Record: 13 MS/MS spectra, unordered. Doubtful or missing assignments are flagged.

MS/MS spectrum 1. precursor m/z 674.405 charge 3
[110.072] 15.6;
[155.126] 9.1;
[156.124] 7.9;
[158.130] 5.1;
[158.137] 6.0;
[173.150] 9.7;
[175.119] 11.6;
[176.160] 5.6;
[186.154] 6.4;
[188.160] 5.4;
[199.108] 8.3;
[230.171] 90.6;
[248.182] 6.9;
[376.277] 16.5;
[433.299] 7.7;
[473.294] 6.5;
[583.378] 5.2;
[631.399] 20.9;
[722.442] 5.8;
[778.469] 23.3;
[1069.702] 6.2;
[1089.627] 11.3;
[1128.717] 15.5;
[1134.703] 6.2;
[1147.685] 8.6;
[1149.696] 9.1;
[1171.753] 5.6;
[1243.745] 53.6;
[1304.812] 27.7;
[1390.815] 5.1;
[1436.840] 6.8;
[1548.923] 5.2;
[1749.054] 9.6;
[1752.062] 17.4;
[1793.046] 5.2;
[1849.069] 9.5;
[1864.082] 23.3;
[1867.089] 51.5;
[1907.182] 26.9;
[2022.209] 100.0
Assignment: DK(tmt)LGAK(tmt)GDFPTGK(tmt)
Confidence in the match: high
PTMs: a TMT 6/10/11-plex tag on K2, a TMT 6/10/11-plex tag on K6 and a TMT 6/10/11-plex tag on K13
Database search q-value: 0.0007
Assignments: 230.171 [intact tag]; 1243.745 [b8]; 778.469 [y5]; 631.399 [y4]; 376.277 [y1]; 1128.717 [b7]; 433.299 [y2]; 473.294 [b2]; 1548.923 [y11]; 1390.815 [b9]

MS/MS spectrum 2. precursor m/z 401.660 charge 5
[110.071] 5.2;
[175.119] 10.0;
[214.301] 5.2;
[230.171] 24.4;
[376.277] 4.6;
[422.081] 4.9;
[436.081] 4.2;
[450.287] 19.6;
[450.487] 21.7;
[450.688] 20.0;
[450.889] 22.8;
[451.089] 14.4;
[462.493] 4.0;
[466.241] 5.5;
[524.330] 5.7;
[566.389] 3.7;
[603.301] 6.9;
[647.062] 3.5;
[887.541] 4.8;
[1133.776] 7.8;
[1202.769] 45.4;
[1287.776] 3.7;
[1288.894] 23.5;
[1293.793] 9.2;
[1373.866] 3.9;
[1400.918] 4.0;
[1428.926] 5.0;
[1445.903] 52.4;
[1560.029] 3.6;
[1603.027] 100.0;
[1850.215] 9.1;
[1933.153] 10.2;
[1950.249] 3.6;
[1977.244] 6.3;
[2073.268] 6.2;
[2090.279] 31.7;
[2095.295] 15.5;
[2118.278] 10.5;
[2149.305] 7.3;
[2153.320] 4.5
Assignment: RPPDHIPK(tmt)K(tmt)TK(tmt)
Confidence in the match: medium
Assignments: 230.171 [intact tag]; 1288.894 [y5]; 603.301 [b5]; 466.241 [b4]; 110.071 [Imm-H]; 376.277 [y1]

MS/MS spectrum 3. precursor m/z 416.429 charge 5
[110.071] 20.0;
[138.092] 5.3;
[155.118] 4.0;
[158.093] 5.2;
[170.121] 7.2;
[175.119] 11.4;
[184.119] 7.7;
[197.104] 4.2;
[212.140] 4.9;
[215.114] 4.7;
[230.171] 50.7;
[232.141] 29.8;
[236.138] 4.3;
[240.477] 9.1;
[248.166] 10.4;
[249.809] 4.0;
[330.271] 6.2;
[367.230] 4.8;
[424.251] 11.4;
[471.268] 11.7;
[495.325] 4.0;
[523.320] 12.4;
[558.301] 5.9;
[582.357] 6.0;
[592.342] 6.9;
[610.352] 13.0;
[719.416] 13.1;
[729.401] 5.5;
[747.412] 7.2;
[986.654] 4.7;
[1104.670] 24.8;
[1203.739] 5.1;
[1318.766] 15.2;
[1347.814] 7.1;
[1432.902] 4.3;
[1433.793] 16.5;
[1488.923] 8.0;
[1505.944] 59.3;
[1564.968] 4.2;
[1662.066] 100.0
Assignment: (tmt)-HGVSHK(tmt)VDDSSGS(-h2o)IGR
Confidence in the match: medium
Close rivals: (tmt)-HGVSHK(tmt)VDDSS(-h2o)GSIGR (very low)
Assignments (first sequence): 230.171 [intact tag]; 232.141 [y2]; 1104.670 [b6]; 110.071 [Imm-H]; 1433.793 [b9]; 1318.766 [b8]; 719.416 [a5]; 610.352 [b4]; 523.320 [b3]; 471.268 [y5]; 424.251 [b2]; 175.119 [y1]; 184.119 [b1^2]; 747.412 [b5]; 592.342 [b4-18]; 582.357 [a4]; 558.301 [y6]; 729.401 [b5-18]; 158.093 [y1-17]; 1203.739 [b7]; 367.230 [b1]; 215.114 [y2-17]; 236.138 [y5^2]; 495.325 [a3]; 249.809 [b5^3]

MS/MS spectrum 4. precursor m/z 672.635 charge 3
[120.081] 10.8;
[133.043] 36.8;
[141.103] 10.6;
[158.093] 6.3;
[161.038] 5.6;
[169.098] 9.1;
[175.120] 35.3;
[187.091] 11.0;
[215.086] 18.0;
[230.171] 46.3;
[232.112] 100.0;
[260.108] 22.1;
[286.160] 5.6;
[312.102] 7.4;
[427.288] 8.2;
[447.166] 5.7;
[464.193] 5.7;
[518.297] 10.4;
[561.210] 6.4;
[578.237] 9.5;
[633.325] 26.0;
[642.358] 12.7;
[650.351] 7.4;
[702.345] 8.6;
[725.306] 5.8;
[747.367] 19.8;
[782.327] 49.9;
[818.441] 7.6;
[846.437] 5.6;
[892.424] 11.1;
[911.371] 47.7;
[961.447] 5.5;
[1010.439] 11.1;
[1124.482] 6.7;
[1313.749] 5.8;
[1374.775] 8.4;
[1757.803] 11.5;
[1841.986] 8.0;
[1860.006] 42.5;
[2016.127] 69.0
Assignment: C(cam)VC(cam)K(tmt)DNVEGFNC(cam)ER
Confidence in the match: high
PTMs: carbamidomethylation on C1, carbamidomethylation on C3, a TMT 6/10/11-plex tag on K4 and carbamidomethylation on C12
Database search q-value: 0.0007
Assignments: 232.112 [a2]; 782.327 [y6]; 911.371 [y7]; 230.171 [intact tag]; 133.043 [a1]; 175.120 [y1]; 633.325 [int. C(cam)K(tmt)D]; 260.108 [b2]; 747.367 [int. C(cam)K(tmt)DN]; 892.424 [b5]; 1010.439 [y8]; 120.081 [Imm-F]; 518.297 [int. C(cam)K(tmt)]; 578.237 [y4]; 1124.482 [y9]; 561.210 [y4-17]; 158.093 [y1-17]; 725.306 [y5]; 464.193 [y3]; 447.166 [y3-17]

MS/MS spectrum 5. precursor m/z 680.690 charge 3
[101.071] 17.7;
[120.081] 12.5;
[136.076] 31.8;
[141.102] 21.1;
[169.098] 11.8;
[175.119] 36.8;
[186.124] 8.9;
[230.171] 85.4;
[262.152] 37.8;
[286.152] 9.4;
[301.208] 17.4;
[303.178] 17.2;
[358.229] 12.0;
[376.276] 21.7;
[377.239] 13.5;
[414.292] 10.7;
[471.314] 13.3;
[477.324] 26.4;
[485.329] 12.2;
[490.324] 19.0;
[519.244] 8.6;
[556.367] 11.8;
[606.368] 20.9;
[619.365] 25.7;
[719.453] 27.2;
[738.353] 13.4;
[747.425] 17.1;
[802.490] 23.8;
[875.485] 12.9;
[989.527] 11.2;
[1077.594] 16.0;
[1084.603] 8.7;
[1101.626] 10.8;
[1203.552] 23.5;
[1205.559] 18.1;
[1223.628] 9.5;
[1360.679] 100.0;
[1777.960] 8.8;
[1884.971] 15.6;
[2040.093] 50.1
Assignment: (tmt)-QLFQYQEGVREEQR as its M+1 isotope
Confidence in the match: fairly high
PTMs: a TMT 6/10/11-plex tag on the N-terminus
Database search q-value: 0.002
Assignments: 230.171 [intact tag]; 175.119 [y1]; 136.076 [Imm-Y]; 101.071 [Imm-Q]; 303.178 [y2]; 471.314 [b2]; 120.081 [Imm-F]; 358.229 [b1]; 1223.628 [b8]; 286.152 [y2-17]

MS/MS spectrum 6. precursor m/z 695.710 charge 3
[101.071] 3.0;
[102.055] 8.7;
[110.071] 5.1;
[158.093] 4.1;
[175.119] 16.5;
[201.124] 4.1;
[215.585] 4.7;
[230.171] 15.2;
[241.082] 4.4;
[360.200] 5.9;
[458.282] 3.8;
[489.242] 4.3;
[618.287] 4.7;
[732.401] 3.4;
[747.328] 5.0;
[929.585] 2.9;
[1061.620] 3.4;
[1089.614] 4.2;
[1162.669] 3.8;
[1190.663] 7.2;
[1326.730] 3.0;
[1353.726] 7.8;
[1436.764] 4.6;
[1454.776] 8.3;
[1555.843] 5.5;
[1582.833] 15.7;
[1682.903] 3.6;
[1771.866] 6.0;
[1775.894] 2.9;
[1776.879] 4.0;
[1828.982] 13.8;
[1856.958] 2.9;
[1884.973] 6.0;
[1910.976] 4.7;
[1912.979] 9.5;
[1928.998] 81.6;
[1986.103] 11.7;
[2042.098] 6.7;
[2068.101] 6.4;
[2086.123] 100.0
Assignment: (tmt)-K(succ)K(tmt)NC(cam)TYTQVQTR
Confidence in the match: fairly high
PTMs: a TMT 6/10/11-plex tag on the N-terminus, succinylation on K1, a TMT 6/10/11-plex tag on K2 and carbamidomethylation on C4
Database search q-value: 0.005
Assignments: 175.119 [y1]; 1582.833 [b8]; 230.171 [intact tag]; 1454.776 [b7]; 1353.726 [b6]; 1190.663 [b5]; 1436.764 [b7-18]; 1089.614 [b4]; 158.093 [y1-17]; 1162.669 [a5]; 458.282 [b1]; 732.401 [y6]; 1061.620 [a4]; 101.071 [Imm-Q]; 929.585 [b3]

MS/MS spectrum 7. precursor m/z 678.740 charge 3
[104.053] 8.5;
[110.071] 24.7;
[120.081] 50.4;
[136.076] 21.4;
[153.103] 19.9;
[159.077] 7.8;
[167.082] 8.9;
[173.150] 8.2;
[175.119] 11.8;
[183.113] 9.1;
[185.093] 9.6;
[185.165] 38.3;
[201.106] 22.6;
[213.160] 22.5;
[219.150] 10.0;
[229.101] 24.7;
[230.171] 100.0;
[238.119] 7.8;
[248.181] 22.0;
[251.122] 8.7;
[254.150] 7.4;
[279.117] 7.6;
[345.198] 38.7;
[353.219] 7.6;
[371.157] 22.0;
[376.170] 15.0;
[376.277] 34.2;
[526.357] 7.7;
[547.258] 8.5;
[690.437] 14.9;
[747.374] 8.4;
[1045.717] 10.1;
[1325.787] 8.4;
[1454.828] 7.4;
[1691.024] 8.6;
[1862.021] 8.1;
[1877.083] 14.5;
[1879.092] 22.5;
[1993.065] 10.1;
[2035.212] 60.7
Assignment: (tmt)-N(deam)SDSILEAIQK(tmt)K(tmt)
Confidence in the match: medium
Assignments: 230.171 [intact tag]; 345.198 [b1]; 376.277 [y1]; 1045.717 [y5]; 547.258 [b3]; 747.374 [b5]

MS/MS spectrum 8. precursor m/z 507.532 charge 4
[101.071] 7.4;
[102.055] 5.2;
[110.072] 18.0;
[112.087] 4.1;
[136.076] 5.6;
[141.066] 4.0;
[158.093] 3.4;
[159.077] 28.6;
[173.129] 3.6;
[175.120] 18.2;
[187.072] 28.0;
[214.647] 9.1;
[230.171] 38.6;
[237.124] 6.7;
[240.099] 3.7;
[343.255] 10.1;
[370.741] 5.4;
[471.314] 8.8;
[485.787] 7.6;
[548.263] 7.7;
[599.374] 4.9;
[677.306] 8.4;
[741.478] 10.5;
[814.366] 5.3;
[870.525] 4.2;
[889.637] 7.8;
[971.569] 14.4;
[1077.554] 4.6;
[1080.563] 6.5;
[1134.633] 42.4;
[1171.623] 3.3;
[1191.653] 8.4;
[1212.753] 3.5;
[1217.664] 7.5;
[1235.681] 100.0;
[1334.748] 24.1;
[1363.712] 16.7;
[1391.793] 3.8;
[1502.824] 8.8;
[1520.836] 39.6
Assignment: (tmt)-LQQQQK(tmt)HENQMR as its M+1 isotope
Confidence in the match: high
PTMs: a TMT 6/10/11-plex tag on the N-terminus and a TMT 6/10/11-plex tag on K6
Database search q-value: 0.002
Assignments: 230.171 [intact tag]; 175.120 [y1]; 110.072 [Imm-H]; 343.255 [b1]; 471.314 [b2]; 677.306 [y5]; 548.263 [y4]; 101.071 [Imm-Q]; 814.366 [y6]; 102.055 [Imm-E]; 599.374 [b3]; 112.087 [Imm-R-17]; 1212.753 [b6]; 158.093 [y1-17]; 1171.623 [y7]

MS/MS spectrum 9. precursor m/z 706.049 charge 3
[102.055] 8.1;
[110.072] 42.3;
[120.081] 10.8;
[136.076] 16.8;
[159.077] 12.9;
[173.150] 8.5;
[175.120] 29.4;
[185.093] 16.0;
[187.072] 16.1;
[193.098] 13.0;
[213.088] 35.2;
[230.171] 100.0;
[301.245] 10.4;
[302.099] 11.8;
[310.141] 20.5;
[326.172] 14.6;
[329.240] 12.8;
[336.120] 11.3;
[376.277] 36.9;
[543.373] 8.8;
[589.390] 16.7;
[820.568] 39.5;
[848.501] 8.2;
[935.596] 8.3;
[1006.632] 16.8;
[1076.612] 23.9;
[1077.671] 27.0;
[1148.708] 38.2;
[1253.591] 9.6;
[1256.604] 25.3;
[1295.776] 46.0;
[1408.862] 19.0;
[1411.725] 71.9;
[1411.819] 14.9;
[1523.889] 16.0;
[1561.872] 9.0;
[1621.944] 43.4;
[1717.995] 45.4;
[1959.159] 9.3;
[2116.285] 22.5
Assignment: GEDPPPDIFAAADSK(tmt)K(tmt)
Confidence in the match: high
PTMs: a TMT 6/10/11-plex tag on K15 and a TMT 6/10/11-plex tag on K16
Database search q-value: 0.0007
Assignments: 230.171 [intact tag]; 1295.776 [y8]; 1717.995 [y12]; 820.568 [y3]; 1148.708 [y7]; 376.277 [y1]; 1077.671 [y6]; 310.141 [int. DPP]; 1408.862 [y9]; 1006.632 [y5]; 187.072 [b2]; 1523.889 [y10]; 326.172 [int. PDI]; 159.077 [a2]; 302.099 [b3]; 120.081 [Imm-F]; 935.596 [y4]; 102.055 [Imm-E]

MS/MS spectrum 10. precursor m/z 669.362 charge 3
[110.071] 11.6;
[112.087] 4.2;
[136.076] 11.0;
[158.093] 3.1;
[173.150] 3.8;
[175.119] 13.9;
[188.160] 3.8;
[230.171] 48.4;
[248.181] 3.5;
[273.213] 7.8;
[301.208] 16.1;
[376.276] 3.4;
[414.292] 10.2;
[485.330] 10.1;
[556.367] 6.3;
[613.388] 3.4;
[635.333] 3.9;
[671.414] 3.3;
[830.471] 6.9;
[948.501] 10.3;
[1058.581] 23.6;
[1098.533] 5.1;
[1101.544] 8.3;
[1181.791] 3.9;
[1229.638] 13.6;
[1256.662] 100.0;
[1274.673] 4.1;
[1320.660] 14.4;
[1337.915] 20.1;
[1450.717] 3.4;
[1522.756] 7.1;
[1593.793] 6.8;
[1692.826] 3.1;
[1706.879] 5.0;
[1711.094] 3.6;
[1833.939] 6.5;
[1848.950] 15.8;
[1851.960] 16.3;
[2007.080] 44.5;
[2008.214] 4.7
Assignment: (tmt)-ALAAGGYDVEK(tmt)NN(-nh3)SR
Confidence in the match: very low
Close rivals: (tmt)-ALAAGGYDVEK(tmt)N(-nh3)NSR (very low)
Assignments (first sequence): 230.171 [intact tag]; 1058.581 [y7]; 301.208 [b1]; 175.119 [y1]; 136.076 [Imm-Y]; 948.501 [b8]; 414.292 [b2]; 485.330 [b3]; 273.213 [a1]; 830.471 [y5]; 556.367 [b4]; 112.087 [Imm-R-17]; 1450.717 [y11]; 613.388 [b5]; 158.093 [y1-17]

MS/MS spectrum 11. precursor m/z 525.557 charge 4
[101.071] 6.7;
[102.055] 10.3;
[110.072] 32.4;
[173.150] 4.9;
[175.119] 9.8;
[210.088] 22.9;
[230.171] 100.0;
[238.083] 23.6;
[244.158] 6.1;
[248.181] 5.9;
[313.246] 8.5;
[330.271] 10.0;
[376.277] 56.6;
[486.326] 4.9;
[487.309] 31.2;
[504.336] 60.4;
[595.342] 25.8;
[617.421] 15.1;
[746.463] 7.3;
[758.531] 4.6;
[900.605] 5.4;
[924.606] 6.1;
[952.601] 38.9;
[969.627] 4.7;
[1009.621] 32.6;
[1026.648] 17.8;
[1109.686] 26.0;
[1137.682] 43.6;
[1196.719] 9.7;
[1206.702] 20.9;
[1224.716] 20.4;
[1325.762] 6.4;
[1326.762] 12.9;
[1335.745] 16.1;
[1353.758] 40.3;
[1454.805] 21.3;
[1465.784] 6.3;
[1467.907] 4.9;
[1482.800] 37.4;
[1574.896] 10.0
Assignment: (tmt)-HK(succ)K(tmt)GQSEEIQK(tmt)
Confidence in the match: fairly high
PTMs: a TMT 6/10/11-plex tag on the N-terminus, succinylation on K2, a TMT 6/10/11-plex tag on K3 and a TMT 6/10/11-plex tag on K11
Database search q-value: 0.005
Assignments: 230.171 [intact tag]; 504.336 [y2]; 376.277 [y1]; 1137.682 [b5]; 1353.758 [b7]; 952.601 [b3]; 1482.800 [b8]; 1009.621 [b4]; 110.072 [Imm-H]; 487.309 [y2-17]; 1109.686 [a5]; 595.342 [b2]; 1454.805 [a8]; 1206.702 [b6-18]; 1224.716 [b6]; 1335.745 [b7-18]; 617.421 [y3]; 102.055 [Imm-E]; 1196.719 [a6]; 746.463 [y4]; 101.071 [Imm-Q]; 1325.762 [a7]; 1465.784 [b8-17]; 244.158 [y2-17^2]; 924.606 [a3]; 486.326 [y2-18]

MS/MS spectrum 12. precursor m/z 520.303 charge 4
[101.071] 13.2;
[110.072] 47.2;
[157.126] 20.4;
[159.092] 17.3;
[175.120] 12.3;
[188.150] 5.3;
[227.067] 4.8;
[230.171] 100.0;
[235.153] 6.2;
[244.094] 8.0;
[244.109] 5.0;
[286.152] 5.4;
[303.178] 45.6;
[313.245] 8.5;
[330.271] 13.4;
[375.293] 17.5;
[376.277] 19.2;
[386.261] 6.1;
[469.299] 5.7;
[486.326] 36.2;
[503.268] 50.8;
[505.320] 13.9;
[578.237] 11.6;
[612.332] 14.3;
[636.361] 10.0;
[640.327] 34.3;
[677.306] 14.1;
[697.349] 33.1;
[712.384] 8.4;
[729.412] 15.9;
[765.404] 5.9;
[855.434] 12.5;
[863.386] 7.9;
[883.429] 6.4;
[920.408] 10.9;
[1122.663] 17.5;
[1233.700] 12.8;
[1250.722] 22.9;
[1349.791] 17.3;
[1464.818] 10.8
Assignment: (tmt)-KQQDVQK(tmt)EMEK(tmt)
Confidence in the match: medium
Close rivals: K(tmt)QQDVQK(tmt)EMEK(tmt) (very low)
Assignments (first sequence): 230.171 [intact tag]; 486.326 [b2]; 1250.722 [y6]; 376.277 [y1]; 1122.663 [y5]; 1349.791 [y7]; 729.412 [b4]; 505.320 [y2]; 330.271 [a1]; 101.071 [Imm-Q]; 1233.700 [y6-17]; 1464.818 [y8]; 636.361 [y3]; 712.384 [b4-17]; 235.153 [b2-17^2]; 765.404 [y4]; 469.299 [b2-17]

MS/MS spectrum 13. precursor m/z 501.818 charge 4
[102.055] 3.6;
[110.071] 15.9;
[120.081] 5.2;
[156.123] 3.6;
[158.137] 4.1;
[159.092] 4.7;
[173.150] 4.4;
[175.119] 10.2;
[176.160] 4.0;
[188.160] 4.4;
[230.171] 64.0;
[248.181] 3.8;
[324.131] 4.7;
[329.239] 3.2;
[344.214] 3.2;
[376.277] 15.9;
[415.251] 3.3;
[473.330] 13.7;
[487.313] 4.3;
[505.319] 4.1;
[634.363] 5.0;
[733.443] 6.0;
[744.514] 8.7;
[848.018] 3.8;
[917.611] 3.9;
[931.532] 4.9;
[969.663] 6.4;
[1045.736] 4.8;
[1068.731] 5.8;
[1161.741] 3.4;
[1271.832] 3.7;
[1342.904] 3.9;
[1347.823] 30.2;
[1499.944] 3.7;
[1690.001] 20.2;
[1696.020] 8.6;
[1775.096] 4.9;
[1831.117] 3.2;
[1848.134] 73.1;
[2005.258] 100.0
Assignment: (tmt)-EK(tmt)K(tmt)PTVEEK(tmt)
Confidence in the match: fairly high
PTMs: a TMT 6/10/11-plex tag on the N-terminus, a TMT 6/10/11-plex tag on K2, a TMT 6/10/11-plex tag on K3 and a TMT 6/10/11-plex tag on K9
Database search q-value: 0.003
Assignments: 230.171 [intact tag]; 376.277 [y1]; 634.363 [y3]; 931.532 [y6]; 1045.736 [a3]; 487.313 [y2-18]; 505.319 [y2]; 1271.832 [b5]; 1499.944 [b7]; 102.055 [Imm-E]

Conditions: In terms of species, the sample is from Homo sapiens. Protease: trypsin. The instrument used was Q Exactive HF-X. Charge deconvolution was applied to those fragments whose charge was readable.